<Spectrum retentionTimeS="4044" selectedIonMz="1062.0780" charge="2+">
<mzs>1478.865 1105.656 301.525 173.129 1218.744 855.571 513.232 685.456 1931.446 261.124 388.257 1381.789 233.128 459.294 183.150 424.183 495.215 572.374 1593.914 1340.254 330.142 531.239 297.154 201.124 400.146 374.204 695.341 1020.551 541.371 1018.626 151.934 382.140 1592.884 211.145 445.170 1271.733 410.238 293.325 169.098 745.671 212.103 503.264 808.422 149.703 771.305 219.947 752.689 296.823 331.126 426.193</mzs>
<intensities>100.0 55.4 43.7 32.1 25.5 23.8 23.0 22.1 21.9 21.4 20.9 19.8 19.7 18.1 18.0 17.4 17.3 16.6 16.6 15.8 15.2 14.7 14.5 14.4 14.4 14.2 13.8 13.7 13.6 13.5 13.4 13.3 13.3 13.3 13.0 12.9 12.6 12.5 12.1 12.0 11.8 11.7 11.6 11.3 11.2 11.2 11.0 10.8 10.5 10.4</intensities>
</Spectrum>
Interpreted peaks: a2 = 173.129 | b2 = 201.124 | int. NP = 212.103 | int. PY-CO = 233.128 | int. PY = 261.124 | int. SGAN = 330.142 | int. DSGA = 331.126 | int. PYL = 374.204 | y4 = 388.257 | y5 = 459.294 | b6-H2O = 513.232 | b6 = 531.239 | y6 = 572.374 | y7 = 685.456 | int. PYLSYA = 695.341 | y9 = 855.571 | y10 = 1018.626 | y11 = 1105.656 | y12 = 1218.744 | y13 = 1381.789 | y14 = 1478.865 | y15 = 1592.884
Candidates, best first: {"SLDSGANPYLSYAVLLAAGLK": "99%"}
Modified residues: none; Elemental formula: C97H155N23O30; Calculated monoisotopic mass: 2122.1310 Da; Explained intensity: 56%; Bond coverage: 12 of 20; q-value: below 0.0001; Species: Streptomyces peucetius; Observed mass: 2122.141 Da

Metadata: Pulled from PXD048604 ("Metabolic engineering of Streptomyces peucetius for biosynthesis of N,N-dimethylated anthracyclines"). This sample is of Streptomyces peucetius subsp. caesius origin. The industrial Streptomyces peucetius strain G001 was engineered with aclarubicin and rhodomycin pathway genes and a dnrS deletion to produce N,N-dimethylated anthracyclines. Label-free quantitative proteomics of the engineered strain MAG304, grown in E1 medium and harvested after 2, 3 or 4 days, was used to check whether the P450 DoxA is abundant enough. Digestion enzyme: trypsin. How were the spectra acquired? On Q Exactive HF, using HCD.